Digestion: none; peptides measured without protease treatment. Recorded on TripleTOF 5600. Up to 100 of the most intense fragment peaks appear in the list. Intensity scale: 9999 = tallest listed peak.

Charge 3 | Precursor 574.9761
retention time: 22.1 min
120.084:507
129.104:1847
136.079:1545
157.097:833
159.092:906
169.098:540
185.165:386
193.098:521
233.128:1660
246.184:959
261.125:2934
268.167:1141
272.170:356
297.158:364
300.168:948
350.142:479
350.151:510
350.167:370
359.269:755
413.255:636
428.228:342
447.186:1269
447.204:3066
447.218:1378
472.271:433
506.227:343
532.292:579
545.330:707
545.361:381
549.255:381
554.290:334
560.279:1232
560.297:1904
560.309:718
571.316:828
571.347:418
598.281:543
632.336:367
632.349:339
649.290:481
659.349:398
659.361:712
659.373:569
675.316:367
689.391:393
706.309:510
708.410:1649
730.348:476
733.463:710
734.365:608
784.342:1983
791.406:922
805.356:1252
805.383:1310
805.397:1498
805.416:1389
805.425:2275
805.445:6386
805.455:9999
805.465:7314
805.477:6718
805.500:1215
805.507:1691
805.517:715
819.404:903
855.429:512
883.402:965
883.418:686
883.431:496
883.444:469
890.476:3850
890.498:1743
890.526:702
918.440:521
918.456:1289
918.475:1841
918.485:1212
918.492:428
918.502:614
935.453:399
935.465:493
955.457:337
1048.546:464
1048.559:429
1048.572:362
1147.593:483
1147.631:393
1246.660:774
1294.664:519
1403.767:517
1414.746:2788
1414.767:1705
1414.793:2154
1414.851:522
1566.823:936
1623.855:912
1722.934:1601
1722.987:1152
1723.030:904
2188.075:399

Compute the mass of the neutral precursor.
Taking the proton mass 1.00728 off the m/z and then multiplying by 3 gives 1721.906 Da.

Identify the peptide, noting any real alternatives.
1. VGYGEKNGIPYWIVK 99%

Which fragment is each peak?
| m/z | ion |
|---|---|
| 246.184 | y2 |
| 359.269 | y3 |
| 708.410 | y5 |
| 805.465 | y6 |
| 1403.767 | y12 |
| 1566.823 | y13 |
| 1623.855 | y14 |
| 157.097 | b2 |
| 506.227 | b5 |
| 805.383 | b8 |
| 918.475 | b9 |
| 730.348 | b7-H2O |
| 129.104 | a2 |
| 890.476 | a9 |
| 1722.934 | parent |
| 159.092 | Imm-W |

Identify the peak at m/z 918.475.
m/z 918.475 is b9: the first 9 residues (VGYGEKNGI), charge 1+.

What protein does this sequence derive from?
Pro-cathepsin H (CTSH, P09668), residues 286 to 300.

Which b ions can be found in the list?
b2, b5, b8 and b9.